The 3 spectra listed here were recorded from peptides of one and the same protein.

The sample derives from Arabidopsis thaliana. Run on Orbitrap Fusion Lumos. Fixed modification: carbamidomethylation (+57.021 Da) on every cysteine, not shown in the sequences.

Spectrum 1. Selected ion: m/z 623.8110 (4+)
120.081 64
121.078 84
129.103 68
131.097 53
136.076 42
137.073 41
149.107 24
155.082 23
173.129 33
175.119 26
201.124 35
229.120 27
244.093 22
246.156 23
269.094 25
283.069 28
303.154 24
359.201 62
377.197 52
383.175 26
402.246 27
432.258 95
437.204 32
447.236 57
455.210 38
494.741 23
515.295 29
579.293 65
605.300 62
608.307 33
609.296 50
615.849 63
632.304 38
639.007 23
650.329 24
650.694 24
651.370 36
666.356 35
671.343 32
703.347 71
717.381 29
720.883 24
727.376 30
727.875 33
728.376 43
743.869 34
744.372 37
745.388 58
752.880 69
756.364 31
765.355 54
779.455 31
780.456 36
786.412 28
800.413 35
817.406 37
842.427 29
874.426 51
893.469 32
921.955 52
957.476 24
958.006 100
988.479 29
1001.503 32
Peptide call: GPSKDFINEVERNLQDAM(ox)SVAR
Match confidence: high
Other possibilities: -
Peaks accounted for: {"120.081": "immonium F", "137.073": "b(2)-H2O", "155.082": "b(2)", "175.119": "y(1)", "201.124": "internal EV-CO", "229.120": "internal EV", "244.093": "internal NE", "246.156": "y(2)", "432.258": "y(4)", "494.741": "b(9)^2+", "515.295": "y(5)-CH4SO", "579.293": "y(5)", "632.304": "b(6)", "650.329": "y(6)", "671.343": "y(12)-CH4SO^2+", "703.347": "y(12)^2+", "720.883": "y(13)-CH4SO^2+", "727.376": "b(7)-H2O", "743.869": "b(13)^2+", "744.372": "y(13)-NH3^2+", "745.388": "b(7)", "752.880": "y(13)^2+", "765.355": "y(7)", "800.413": "b(14)^2+", "817.406": "y(14)^2+", "842.427": "y(15)-CH4SO^2+", "874.426": "y(15)^2+", "921.955": "b(16)^2+", "957.476": "b(17)^2+", "988.479": "b(9)"}

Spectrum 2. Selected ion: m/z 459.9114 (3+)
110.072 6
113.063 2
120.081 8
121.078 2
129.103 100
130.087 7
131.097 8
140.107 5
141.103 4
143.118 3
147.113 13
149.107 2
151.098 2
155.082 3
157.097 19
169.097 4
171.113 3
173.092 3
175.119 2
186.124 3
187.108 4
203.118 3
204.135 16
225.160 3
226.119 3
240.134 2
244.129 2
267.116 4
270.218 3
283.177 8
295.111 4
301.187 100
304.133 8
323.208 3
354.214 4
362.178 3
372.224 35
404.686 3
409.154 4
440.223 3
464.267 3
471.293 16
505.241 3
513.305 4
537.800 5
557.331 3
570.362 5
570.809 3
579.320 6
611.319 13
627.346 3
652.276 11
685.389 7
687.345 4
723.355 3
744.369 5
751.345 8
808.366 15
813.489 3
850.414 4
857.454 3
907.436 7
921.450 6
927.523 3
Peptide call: GVM(ox)FNKDVVAPGK
Match confidence: high
Other possibilities: -
Peaks accounted for: {"120.081": "immonium F", "129.103": "a(2)", "130.087": "y(1)-NH3", "141.103": "internal AP-CO", "143.118": "internal VA-CO", "147.113": "y(1)", "151.098": "y(3)^2+", "155.082": "internal PG", "157.097": "b(2)", "169.097": "internal AP", "171.113": "internal VA", "186.124": "y(2)-H2O", "187.108": "y(2)-NH3", "204.135": "y(2)", "226.119": "internal APG", "240.134": "b(3)-CH4SO", "244.129": "internal KD", "267.116": "internal M(ox)F-CO", "283.177": "y(3)-H2O", "295.111": "internal M(ox)F", "301.187": "y(3)", "304.133": "b(3)", "354.214": "y(4)-H2O", "372.224": "y(4)", "404.686": "b(7)^2+", "409.154": "internal M(ox)FN", "464.267": "y(9)^2+", "471.293": "y(5)", "505.241": "internal FNKD", "537.800": "y(10)^2+", "570.362": "y(6)", "579.320": "y(11)-CH4SO^2+", "611.319": "y(11)^2+", "685.389": "y(7)", "744.369": "b(7)-CH4SO", "808.366": "b(7)", "813.489": "y(8)", "907.436": "b(8)", "927.523": "y(9)"}

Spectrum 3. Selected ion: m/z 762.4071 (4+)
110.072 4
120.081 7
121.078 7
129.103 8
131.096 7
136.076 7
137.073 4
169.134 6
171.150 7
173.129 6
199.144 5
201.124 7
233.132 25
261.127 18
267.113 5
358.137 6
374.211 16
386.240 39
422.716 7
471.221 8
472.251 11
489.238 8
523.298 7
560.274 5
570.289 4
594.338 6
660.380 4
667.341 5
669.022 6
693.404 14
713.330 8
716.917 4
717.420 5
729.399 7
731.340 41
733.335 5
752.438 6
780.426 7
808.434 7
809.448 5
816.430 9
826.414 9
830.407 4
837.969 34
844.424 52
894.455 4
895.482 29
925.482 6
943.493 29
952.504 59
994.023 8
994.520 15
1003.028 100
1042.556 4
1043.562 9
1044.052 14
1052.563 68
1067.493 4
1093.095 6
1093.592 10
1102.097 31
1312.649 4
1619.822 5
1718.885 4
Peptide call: M(ox)LLDAGGGIVVTNDGNAILRELDVAHPAAK
Match confidence: high
Other possibilities: -
Peaks accounted for: {"110.072": "immonium H", "129.103": "y(1)-H2O", "171.150": "internal VV-CO", "199.144": "internal VV", "201.124": "y(2)-NH3", "233.132": "a(2)", "261.127": "b(2)", "358.137": "internal DGNA", "374.211": "b(3)", "386.240": "y(4)", "489.238": "b(4)", "523.298": "y(5)", "560.274": "b(5)", "594.338": "y(6)", "660.380": "y(12)^2+", "667.341": "b(8)-CH4SO", "669.022": "y(19)^3+", "693.404": "y(7)", "713.330": "b(8)-H2O", "716.917": "y(13)^2+", "717.420": "y(13)^2+ 13C", "731.340": "b(8)", "752.438": "y(14)^2+", "780.426": "b(9)-CH4SO", "808.434": "y(8)", "809.448": "y(8) 13C", "816.430": "a(9)", "826.414": "b(9)-H2O", "837.969": "y(16)^2+", "844.424": "b(9)", "895.482": "y(17)^2+", "925.482": "b(10)-H2O", "943.493": "b(10)", "952.504": "y(18)^2+", "994.023": "y(19)-H2O^2+", "994.520": "y(19)-NH3^2+", "1003.028": "y(19)^2+", "1042.556": "b(11)", "1043.562": "y(20)-H2O^2+", "1044.052": "y(20)-NH3^2+", "1052.563": "y(20)^2+", "1093.095": "y(21)-H2O^2+", "1093.592": "y(21)-NH3^2+", "1102.097": "y(21)^2+"}

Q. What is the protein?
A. T-complex protein 1 subunit gamma (CCT3, Q84WV1).

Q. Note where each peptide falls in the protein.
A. MLLDAGGGIVVTNDGNAILRELDVAHPAAK (47-76), GVMFNKDVVAPGK (216-228), GPSKDFINEVERNLQDAMSVAR (378-399).

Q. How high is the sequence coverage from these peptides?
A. Sequence coverage is 12% (65 of 555 residues).